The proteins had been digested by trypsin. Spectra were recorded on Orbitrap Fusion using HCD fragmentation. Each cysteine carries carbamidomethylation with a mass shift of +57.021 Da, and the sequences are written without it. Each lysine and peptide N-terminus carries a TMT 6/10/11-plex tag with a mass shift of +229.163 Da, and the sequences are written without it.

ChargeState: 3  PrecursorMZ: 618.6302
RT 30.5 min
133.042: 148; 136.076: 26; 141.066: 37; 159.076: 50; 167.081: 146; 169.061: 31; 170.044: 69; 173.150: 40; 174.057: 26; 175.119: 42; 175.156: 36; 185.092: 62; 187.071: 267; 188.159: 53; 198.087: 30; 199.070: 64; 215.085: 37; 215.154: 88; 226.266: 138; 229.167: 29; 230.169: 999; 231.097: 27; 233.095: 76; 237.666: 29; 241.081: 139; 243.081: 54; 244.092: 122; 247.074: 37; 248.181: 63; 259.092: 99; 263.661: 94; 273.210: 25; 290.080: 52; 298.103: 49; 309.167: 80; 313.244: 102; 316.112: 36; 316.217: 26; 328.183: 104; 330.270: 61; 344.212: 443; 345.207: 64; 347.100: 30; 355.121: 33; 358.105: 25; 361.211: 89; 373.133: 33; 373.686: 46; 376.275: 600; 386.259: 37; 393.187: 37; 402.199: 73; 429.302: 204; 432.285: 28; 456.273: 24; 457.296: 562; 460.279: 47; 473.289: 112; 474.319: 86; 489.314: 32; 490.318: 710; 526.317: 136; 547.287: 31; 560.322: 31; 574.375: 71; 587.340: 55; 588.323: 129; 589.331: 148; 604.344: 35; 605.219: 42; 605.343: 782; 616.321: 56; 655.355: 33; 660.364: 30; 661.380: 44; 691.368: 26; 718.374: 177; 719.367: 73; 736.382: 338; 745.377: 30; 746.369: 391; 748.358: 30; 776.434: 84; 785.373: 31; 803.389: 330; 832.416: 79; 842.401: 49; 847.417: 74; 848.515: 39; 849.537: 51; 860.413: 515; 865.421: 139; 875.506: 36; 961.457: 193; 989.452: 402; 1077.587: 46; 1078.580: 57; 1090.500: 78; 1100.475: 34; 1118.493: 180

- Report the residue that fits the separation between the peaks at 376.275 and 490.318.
  The gap amounts to 114.043; the matching residue is asparagine (N) at residue mass 114.043.

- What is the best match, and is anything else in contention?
  NICEGGEEMDNK (99%)

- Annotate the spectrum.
  y1 376.28
y2 490.32
y3 605.34
y4 736.38
y5 865.42
b1 344.21
b2 457.30
b4 746.37
b5 803.39
b6 860.41
b7 989.45
b8 1118.49
y2-NH3 473.29
y3-NH3 588.32
y4-H2O 718.37
y5-H2O 847.42
y8-H2O 1090.50
b5-H2O 785.37
b6-H2O 842.40
b8-H2O 1100.48
a1 316.22
a2 429.30
a3 589.33
a6 832.42
a7 961.46
internal EG-CO 159.08
internal EG-H2O 169.06
internal EG 187.07
internal EE-CO 231.10
internal EE-H2O 241.08
internal EGG 244.09
internal MD 247.07
internal EE 259.09
internal CE 290.08
internal GEE-H2O 298.10
internal GEE 316.11
internal CEG 347.10
internal EGGE 373.13
immonium C(cam) 133.04
tag ion 230.17

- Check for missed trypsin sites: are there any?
  No.